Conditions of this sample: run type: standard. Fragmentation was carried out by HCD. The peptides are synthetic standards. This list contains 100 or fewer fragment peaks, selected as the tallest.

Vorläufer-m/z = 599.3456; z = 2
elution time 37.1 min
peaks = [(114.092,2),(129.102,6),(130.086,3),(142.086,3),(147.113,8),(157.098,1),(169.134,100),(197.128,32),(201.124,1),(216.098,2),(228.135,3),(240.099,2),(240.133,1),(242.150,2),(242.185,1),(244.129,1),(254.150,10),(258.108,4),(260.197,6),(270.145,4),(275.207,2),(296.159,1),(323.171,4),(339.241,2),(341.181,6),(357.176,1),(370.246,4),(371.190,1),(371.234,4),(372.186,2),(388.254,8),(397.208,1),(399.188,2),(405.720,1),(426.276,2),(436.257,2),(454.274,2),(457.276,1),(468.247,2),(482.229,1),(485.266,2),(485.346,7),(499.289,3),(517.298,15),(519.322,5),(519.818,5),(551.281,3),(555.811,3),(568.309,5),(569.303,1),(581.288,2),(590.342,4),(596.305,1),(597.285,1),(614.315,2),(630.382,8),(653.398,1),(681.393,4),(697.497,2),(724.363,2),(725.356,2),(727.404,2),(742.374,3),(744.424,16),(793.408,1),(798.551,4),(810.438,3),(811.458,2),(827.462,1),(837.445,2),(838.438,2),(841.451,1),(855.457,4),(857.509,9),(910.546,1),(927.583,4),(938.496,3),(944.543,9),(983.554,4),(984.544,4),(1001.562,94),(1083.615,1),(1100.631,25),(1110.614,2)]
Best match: PVGSLNIEQLK, high
Modified residues: none | Precursor mass error: +0.1 ppm | Residues the ladder does not order: none
Explained peaks: 129.102 y1-18; 130.086 y1-17; 147.113 y1; 157.098 int. VG; 169.134 a2; 197.128 b2; 201.124 int. SL; 228.135 int. LN; 240.099 int. EQ-18; 242.150 int. QL; 242.185 y2-18; 244.129 int. VGS; 254.150 b3; 258.108 int. EQ; 260.197 y2; 323.171 b4-18; 341.181 b4; 357.176 int. NIE; 370.246 y3-18; 371.190 int. IEQ; 372.186 int. GSLN; 388.254 y3; 436.257 b5-18; 499.289 y4-18; 517.298 y4; 551.281 b6-17; 568.309 b6; 590.342 p-18^2; 630.382 y5; 653.398 a7; 681.393 b7; 727.404 y6-17; 744.424 y6; 793.408 b8-17; 810.438 b8; 857.509 y7; 938.496 b9; 944.543 y8; 983.554 y9-18; 984.544 y9-17; 1001.562 y9; 1100.631 y10